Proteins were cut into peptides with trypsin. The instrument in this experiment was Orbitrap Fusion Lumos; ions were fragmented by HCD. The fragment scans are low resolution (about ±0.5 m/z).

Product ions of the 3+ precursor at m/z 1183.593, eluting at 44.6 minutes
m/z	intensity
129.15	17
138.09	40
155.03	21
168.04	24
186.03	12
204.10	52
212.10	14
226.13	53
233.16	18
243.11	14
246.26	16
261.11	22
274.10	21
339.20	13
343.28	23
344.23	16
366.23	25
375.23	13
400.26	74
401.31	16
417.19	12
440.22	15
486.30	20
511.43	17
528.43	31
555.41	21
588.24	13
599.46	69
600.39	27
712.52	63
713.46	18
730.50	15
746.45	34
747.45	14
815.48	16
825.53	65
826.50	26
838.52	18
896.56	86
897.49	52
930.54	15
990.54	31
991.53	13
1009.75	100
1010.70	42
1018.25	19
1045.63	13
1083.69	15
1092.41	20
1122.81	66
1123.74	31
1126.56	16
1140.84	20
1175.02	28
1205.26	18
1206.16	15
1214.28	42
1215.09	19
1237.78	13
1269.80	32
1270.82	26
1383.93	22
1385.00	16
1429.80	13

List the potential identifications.
DEPKPYPYPNLDDFLDDMNFLLALIAQGPVK (99%)

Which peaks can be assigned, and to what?
129.15 is y1-H2O, 246.26 is y2, 343.28 is y3, 400.26 is y4, 401.31 is y4 M+1, 511.43 is y5-NH3, 528.43 is y5, 599.46 is y6, 600.39 is y6 M+1, 712.52 is y7, 713.46 is y7 M+1, 730.50 is b6, 815.48 is y15 2+, 825.53 is y8, 826.50 is y8 M+1, 896.56 is y9, 897.49 is y9 M+1, 990.54 is b8, 991.53 is b8 M+1, 1009.75 is y10, 1010.70 is y10 M+1, 1018.25 is b17 2+, 1083.69 is b18 2+, 1122.81 is y11, 1123.74 is y11 M+1, 1140.84 is b19 2+, 1175.02 is y21 2+, 1205.26 is b20-H2O 2+, 1214.28 is b20 2+, 1269.80 is y12, 1383.93 is y13, 1385.00 is y13 M+1, 1429.80 is b12

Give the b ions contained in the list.
b6, b8, b12, b17, b18, b19 and b20.